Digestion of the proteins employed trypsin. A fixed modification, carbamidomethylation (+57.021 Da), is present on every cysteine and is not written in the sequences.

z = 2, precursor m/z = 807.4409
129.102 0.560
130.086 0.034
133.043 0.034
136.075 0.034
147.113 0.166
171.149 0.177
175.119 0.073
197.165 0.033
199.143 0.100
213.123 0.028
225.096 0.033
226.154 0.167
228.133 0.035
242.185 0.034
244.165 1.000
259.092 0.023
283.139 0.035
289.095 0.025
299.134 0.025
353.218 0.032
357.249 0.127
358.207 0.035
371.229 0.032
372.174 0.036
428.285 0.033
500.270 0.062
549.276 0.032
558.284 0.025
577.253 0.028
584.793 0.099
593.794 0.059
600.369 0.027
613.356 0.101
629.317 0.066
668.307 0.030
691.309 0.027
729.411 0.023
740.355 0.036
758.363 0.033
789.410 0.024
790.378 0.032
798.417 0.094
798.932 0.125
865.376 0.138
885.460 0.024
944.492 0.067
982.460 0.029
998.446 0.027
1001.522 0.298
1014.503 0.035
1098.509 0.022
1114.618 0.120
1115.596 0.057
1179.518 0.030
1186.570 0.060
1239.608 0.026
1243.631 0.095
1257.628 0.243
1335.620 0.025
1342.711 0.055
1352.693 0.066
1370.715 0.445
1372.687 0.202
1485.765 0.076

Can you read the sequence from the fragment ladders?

Precursor (2+) at m/z 807.4409: neutral mass 1612.867 Da.

y series, read from the C-terminus, beginning at water plus a proton (19.018):
y1 147.113: +128.095 = K
y2 244.165: +97.052 = P
y3 357.249: +113.084 = L/I
y4 428.285: +71.036 = A
y6 600.369: +172.084 = perhaps A + T (order unknown)
y7 729.411: +129.042 = E
y9 944.492: +215.081 = perhaps N + T, or Q + S (order unknown)
y10 1001.522: +57.030 = G
y11 1114.618: +113.096 = L/I
y13 1372.687: +258.069 = perhaps E + E
y14 1485.765: +113.078 = L/I
From: last y ion; to: whole peptide (MH+); difference: 128.11 = K

Here is the b series, read from the N-terminus and starting from a proton (1.007):
b2 242.185: +241.178 = perhaps K + L/I (order unknown)
b3 371.229: +129.044 = E
b4 500.270: +129.041 = E
b5 613.356: +113.086 = L/I
b(n) 885.460: +272.104 = a gap that this step does not resolve
b(n) 1014.503: +129.043 = E
b(n) 1257.628: +243.125 = perhaps D + K, or R + S (order unknown)
b(n) 1370.715: +113.087 = L/I
Difference between MH+ less water and the last b ion: 225.15 = perhaps K + P (order unknown)

That gives KLEELG<gap 215.081>E<gap 172.084>ALPK; these steps do not settle the rest. L is written for L/I.

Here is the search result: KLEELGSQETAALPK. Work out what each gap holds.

215.081 Da is SQ, whose residues add up to 215.091.
172.084 Da is TA, whose residues add up to 172.085.
Peptide mass: 1612.867 Da (calculated).

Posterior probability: 0.99
Ion assignments: 147.113 (y1) | 244.165 (y2) | 357.249 (y3) | 428.285 (y4) | 600.369 (y6) | 729.411 (y7) | 944.492 (y9) | 1001.522 (y10) | 1114.618 (y11) | 1243.631 (y12) | 1372.687 (y13) | 1485.765 (y14) | 242.185 (b2) | 371.229 (b3) | 500.270 (b4) | 613.356 (b5) | 885.460 (b8) | 1014.503 (b9) | 558.284 (b10^2) | 593.794 (b11^2) | 1257.628 (b12) | 629.317 (b12^2) | 1370.715 (b13) | 129.102 (y1-H2O) | 130.086 (y1-NH3) | 226.154 (y2-H2O) | 353.218 (b3-H2O) | 549.276 (b10-H2O^2) | 584.793 (b11-H2O^2) | 1239.608 (b12-H2O) | 1352.693 (b13-H2O) | 1342.711 (a13) | 798.932 (precursor-NH3^2) | 259.092 (int EE) | 372.174 (int LEE)